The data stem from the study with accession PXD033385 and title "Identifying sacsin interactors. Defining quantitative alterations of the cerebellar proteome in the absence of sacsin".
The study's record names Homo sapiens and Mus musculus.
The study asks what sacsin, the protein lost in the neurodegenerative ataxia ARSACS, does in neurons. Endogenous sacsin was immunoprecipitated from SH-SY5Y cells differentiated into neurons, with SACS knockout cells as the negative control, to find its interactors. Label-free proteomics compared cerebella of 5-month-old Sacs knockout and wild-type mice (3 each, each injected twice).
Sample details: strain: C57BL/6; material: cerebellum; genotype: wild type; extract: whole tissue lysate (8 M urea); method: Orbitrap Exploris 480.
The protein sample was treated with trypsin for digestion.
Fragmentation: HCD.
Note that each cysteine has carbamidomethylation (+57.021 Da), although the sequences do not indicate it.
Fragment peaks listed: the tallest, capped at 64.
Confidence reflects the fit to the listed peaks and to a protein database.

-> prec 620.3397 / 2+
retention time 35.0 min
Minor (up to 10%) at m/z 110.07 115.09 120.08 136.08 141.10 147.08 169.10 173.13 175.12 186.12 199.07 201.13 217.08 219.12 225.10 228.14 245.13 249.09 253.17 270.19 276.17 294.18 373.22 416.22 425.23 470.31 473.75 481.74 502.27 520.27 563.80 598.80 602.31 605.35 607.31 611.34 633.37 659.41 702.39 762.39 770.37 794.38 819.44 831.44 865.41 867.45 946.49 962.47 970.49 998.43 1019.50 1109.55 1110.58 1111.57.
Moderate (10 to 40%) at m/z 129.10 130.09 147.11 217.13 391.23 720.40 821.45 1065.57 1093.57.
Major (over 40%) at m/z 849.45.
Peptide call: IRSLYSEPFK
Reliability: very high
Intensity explained: 83% | Bonds covered: 8 of 9 | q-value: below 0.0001 | Measured neutral mass: 1238.665 Da | Residues whose order the peaks leave open: S3-L4
Labelled peaks: immonium F = 120.08, y1-H2O = 129.10, y1-NH3 = 130.09, immonium Y = 136.08, y1 = 147.11, int. SL-CO = 173.13, int. SL = 201.13, int. PF-CO = 217.13, int. PF = 245.13, b2-NH3 = 253.17, b2 = 270.19, y2-H2O = 276.17, y2 = 294.18, y3-H2O = 373.22, y3 = 391.23, b7-H2O++ = 416.22, b7++ = 425.23, b4 = 470.31, b8++ = 473.75, y4-H2O = 502.27, y4 = 520.27, y9++ = 563.80, y5 = 607.31, precursor-H2O++ = 611.34, b5 = 633.37, b6-H2O = 702.39, b6 = 720.40, y6 = 770.37, a7 = 821.45, b7-H2O = 831.44, b7 = 849.45, b8 = 946.49, y8 = 970.49, a9 = 1065.57, b9 = 1093.57, y9-NH3 = 1109.55